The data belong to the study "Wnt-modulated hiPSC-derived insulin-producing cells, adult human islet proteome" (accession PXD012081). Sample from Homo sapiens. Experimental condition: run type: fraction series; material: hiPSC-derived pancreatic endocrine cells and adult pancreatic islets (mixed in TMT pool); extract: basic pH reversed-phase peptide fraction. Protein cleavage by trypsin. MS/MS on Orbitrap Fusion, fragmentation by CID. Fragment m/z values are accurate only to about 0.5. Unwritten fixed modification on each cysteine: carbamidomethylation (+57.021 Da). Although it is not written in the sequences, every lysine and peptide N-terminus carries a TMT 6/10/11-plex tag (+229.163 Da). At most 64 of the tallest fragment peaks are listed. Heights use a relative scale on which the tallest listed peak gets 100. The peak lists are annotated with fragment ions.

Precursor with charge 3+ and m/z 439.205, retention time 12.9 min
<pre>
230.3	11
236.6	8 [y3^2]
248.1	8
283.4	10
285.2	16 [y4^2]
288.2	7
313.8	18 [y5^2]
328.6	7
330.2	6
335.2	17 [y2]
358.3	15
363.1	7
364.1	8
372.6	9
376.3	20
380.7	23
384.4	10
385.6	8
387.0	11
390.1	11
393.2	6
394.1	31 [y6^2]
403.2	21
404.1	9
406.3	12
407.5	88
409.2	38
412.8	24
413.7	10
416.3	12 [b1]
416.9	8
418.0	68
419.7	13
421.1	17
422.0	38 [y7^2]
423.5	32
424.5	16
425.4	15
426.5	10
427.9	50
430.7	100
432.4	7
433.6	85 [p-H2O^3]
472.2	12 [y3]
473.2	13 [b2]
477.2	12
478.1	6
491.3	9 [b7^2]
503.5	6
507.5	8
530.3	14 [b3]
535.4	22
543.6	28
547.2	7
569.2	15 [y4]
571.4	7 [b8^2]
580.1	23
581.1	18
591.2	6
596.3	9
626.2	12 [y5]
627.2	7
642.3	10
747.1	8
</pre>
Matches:
1. WGGCGPHCR, probability 0.99
Elemental formula: C52[13C]4H83N18[15N]O14S2; Theoretical neutral mass: 1314.5913 Da; Protein: Histone-lysine N-methyltransferase KMT5C (KMT5C, Q86Y97); Residues: 359-367; Organism: Homo sapiens; Neutral mass: 1314.593 Da; Order taken from the database: none